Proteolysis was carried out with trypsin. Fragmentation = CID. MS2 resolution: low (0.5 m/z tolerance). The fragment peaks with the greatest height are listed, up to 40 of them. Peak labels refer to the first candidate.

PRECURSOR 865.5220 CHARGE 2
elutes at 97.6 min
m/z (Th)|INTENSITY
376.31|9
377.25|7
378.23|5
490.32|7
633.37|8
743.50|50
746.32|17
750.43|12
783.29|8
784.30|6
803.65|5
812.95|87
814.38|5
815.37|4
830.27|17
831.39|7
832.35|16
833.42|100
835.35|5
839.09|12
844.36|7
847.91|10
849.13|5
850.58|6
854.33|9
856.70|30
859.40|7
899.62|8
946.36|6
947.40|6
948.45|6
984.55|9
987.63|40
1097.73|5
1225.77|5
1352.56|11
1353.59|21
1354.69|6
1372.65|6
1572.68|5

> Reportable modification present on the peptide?
Yes, a TMT 6/10/11-plex tag on the N-terminus and a TMT 6/10/11-plex tag on K12.

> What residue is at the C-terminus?
Lysine, written K.

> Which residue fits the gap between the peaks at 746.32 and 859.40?
The step is 113.08; leucine or isoleucine (L/I) has residue mass 113.08 and matches it.

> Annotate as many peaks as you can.
y1 (376.31) | y2 (490.32) | b4 (633.37) | y5 (743.50) | b5 (746.32) | prec-H2O^2 (856.70) | b6 (859.40) | y7 (984.55) | b7 (987.63) | y8 (1097.73) | y10 (1225.77)

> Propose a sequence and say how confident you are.
* [+229.1629]-QFGALLQPGVNK[+229.1629] | 0.98

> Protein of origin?
Potassium/sodium hyperpolarization-activated cyclic nucleotide-gated channel 2 (Hcn2, O88703), residues 139 to 150.

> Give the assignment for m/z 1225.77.
The peak at m/z 1225.77 is assigned to y10, which represents the last 10 residues (GALLQPGVNK), charge 1+.

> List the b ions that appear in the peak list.
b4, b5, b6 and b7.